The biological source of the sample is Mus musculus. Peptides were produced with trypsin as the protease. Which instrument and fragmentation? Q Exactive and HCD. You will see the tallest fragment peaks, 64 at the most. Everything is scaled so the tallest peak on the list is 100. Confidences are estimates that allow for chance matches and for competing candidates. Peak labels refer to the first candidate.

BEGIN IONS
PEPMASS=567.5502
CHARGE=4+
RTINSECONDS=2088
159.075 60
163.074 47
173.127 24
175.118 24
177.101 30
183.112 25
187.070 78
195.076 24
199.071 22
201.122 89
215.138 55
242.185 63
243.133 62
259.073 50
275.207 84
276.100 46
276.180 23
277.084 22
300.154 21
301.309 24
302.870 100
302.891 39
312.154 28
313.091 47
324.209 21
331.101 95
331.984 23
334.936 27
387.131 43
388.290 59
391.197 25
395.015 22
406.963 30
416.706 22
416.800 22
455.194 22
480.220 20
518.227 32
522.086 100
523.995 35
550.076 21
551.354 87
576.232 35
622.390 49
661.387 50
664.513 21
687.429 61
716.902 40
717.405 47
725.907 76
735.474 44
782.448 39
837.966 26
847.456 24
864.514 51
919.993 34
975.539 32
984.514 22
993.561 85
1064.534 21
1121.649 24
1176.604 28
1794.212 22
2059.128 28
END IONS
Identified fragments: 275.21 [y2], 388.29 [y3], 551.35 [y4], 276.18 [y4(2+)], 622.39 [y5], 735.47 [y6], 864.51 [y7], 993.56 [y8], 1121.65 [y9], 661.39 [y11(2+)], 725.91 [y12(2+)], 782.45 [y13(2+)], 919.99 [y15(2+)], 984.51 [y16(2+)], 187.07 [b2], 300.15 [b3], 576.23 [b5], 975.54 [y8-18], 716.90 [y12-18(2+)], 837.97 [y14-17(2+)], 159.08 [a2], 173.13 [int SL-28], 183.11 [int SL-18], 201.12 [int SL], 215.14 [int LE-28], 242.19 [int LK], 243.13 [int LE], 259.07 [int EM(+15.99)-18], 276.10 [int M(+15.99)Q], 277.08 [int EM(+15.99)], 518.23 [int LEM(+15.99)Q], 717.41 [y12-18(2+) isotope]
Leading candidate: ADLEM(+15.99)QIESLKEELAYLKK
Match probability: 0.99
Mods: oxidation on M5
Formula: C100H167N23O34S
Share of listed intensity explained: 58%
Bond coverage: 15 of 18
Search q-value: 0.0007
Order not fixed by the main ion series: A1-D2, S9-L10